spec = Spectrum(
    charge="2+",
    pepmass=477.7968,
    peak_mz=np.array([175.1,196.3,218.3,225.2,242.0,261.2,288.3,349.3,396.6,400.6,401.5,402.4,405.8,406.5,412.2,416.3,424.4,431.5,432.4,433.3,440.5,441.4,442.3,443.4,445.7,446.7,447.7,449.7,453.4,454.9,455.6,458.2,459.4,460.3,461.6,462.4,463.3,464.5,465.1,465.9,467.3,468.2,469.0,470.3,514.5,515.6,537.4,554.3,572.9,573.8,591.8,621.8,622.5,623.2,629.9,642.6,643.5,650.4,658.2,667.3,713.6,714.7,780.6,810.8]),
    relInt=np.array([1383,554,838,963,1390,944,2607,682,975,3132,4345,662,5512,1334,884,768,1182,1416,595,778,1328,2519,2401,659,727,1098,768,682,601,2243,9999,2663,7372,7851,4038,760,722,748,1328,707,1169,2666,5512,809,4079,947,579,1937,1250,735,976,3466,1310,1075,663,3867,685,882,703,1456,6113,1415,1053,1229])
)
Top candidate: [Carbamidomethyl]-SPAQILLR
Assignment confidence: 65%
Next best: another sequence or form (35%)
Fragment assignments: 175.1 is y1, 288.3 is y2, 401.5 is y3, 514.5 is y4, 642.6 is y5, 713.6 is y6, 810.8 is y7, 405.8 is y7^2, 242.0 is b2, 441.4 is b4, 554.3 is b5, 667.3 is b6, 780.6 is b7, 537.4 is b5-NH3, 650.4 is b6-NH3, 469.0 is prec-H2O^2, 402.4 is y3 M+1, 515.6 is y4 M+1, 643.5 is y5 M+1, 714.7 is y6 M+1

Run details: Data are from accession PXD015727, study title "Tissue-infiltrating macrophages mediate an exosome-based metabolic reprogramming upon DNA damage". Source species: Mus musculus. The sample: run type: fraction series; material: bone marrow-derived macrophage conditioned medium; medium: serum-free medium; time: 24 hours culture; extract: SDS-PAGE gel slices, in-gel trypsin digest. The sample was digested using trypsin. Acquired on LTQ Orbitrap. Fragment tolerance: 0.5 m/z.